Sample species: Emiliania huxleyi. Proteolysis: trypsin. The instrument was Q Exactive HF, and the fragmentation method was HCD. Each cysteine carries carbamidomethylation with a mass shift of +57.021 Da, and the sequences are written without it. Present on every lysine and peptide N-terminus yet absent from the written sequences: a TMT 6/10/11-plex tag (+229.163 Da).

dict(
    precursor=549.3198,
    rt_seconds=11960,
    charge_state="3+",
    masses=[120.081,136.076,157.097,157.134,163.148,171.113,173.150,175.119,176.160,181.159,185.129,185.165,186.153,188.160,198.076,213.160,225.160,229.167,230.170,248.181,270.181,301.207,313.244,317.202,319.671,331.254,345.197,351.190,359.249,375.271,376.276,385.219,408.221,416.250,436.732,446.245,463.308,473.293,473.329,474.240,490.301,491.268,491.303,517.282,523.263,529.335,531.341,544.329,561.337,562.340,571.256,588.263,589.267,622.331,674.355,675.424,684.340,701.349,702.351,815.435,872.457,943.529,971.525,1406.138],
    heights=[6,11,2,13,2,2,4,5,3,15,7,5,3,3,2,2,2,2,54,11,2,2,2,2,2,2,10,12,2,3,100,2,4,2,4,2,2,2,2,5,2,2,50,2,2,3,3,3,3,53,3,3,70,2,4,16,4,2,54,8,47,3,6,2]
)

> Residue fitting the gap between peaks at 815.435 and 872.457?
A residue mass of 57.021, that of glycine (G), matches the observed gap of 57.022.

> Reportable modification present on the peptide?
No.

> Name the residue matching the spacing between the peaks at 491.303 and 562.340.
Delta = 71.037; match: alanine (A) (residue mass 71.037).

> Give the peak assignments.
ion	m/z
int GV	157.097
int LA-28	157.134
int LG	171.113
int LA	185.129
int VL-28	185.165
int VL	213.160
tag ion	230.170
int LGV	270.181
a1	317.202
b1	345.197
y1-17	359.249
y1	376.276
a2	446.245
y2-18	473.293
b2	474.240
y2	491.303
y3-18	544.329
y3	562.340
b3-18	571.256
b3	589.267
a4	674.355
y4	675.424
b4-18	684.340
b4	702.351
b5	815.435
b6	872.457
a7	943.529
b7	971.525

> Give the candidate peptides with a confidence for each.
DEDILGVLADK (firm)

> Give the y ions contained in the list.
y1, y2, y3 and y4.

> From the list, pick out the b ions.
b1, b2, b3, b4, b5, b6 and b7.